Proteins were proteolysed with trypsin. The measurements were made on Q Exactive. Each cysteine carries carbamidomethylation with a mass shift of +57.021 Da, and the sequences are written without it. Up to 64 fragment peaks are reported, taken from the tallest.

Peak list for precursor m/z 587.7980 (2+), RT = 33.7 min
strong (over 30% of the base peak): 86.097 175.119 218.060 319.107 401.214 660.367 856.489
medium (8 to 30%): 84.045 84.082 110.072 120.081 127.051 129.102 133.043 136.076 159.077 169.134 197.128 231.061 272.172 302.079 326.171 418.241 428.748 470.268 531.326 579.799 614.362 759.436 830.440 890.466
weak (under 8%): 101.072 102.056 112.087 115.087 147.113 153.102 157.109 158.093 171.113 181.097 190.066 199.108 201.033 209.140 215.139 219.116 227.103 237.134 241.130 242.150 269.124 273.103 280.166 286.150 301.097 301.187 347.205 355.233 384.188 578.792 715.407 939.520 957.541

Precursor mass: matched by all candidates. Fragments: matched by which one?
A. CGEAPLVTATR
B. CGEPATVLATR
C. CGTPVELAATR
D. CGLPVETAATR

Selected: C, CGTPVELAATR.

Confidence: 99%
Fragment assignments:
- 175.119: y1 +R
- 347.205: y3 +AT
- 418.241: y4 +A
- 531.326: y5 +L
- 660.367: y6 +E
- 759.436: y7 +V
- 856.489: y8 +P
- 428.748: y8^2
- 957.541: y9 +T
- 218.060: b2 +CG
- 319.107: b3 +T
- 157.109: y1-H2O
- 158.093: y1-NH3
- 401.214: y4-NH3
- 939.520: y9-H2O
- 470.268: y9-H2O^2
- 301.097: b3-H2O
- 133.043: a1
- 190.066: a2
- 578.792: precursor-H2O^2
- 159.077: internal-GT
- 169.134: internal-PV-CO
- 171.113: internal-TP-CO
- 181.097: internal-TP-H2O
- 197.128: internal-PV
- 199.108: internal-TP
- 326.171: internal-PVE
- 84.045: Imm-E-H2O
- 86.097: Imm-L/I
- 102.056: Imm-E
- 112.087: Imm-R-NH3